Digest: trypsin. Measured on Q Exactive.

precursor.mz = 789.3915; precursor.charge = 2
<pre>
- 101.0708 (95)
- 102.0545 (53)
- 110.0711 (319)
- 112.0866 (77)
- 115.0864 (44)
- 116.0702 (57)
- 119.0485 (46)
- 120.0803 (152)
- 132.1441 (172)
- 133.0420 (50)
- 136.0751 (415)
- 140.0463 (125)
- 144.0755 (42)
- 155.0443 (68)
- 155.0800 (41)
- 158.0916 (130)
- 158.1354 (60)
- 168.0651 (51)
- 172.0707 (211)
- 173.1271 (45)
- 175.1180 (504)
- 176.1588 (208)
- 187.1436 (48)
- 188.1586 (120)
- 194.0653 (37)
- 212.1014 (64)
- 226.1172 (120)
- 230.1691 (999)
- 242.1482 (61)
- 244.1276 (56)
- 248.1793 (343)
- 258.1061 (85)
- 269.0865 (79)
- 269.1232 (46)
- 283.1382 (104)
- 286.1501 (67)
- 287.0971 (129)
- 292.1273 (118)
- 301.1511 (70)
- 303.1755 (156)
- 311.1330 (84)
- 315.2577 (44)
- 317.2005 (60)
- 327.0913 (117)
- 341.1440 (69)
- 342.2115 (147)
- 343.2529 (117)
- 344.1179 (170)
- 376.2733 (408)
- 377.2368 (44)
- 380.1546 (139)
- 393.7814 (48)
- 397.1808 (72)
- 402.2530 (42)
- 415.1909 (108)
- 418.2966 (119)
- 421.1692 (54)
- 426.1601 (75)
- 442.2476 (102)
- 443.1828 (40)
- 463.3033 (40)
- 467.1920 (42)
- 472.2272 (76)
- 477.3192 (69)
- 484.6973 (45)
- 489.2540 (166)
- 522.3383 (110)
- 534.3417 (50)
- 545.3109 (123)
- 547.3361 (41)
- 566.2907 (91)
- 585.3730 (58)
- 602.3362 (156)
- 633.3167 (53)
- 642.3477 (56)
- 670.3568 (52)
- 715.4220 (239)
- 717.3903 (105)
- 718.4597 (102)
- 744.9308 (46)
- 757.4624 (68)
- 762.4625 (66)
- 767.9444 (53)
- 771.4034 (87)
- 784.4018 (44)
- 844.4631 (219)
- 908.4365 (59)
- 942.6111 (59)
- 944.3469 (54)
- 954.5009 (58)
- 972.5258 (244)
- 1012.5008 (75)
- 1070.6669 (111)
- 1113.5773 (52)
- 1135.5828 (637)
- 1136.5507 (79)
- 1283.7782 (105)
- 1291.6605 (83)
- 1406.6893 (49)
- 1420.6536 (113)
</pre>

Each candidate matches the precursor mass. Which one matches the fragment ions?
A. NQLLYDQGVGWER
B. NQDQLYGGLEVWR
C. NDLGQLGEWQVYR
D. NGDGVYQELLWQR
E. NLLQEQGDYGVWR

Best fit: D
Matched b and y ion counts: 1 for A, 1 for B, 1 for C, 14 for D and 1 for E.

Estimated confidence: 0.90
Peak labels: immonium Q 101.07; immonium E 102.05; immonium R-NH3 112.09; immonium Y 136.08; a2 144.08; b2-NH3 155.04; y1-NH3 158.09; b2 172.07; y1 175.12; b3-H2O 269.09; y2-NH3 286.15; b3 287.10; y2 303.18; b4-NH3 327.09; b4 344.12; a5 415.19; internal YQE 421.17; b5-NH3 426.16; b5 443.18; y3-NH3 472.23; y3 489.25; y4 602.34; y5 715.42; y6 844.46; y7-H2O 954.50; y7 972.53; y8 1135.58; y10 1291.66; y11 1406.69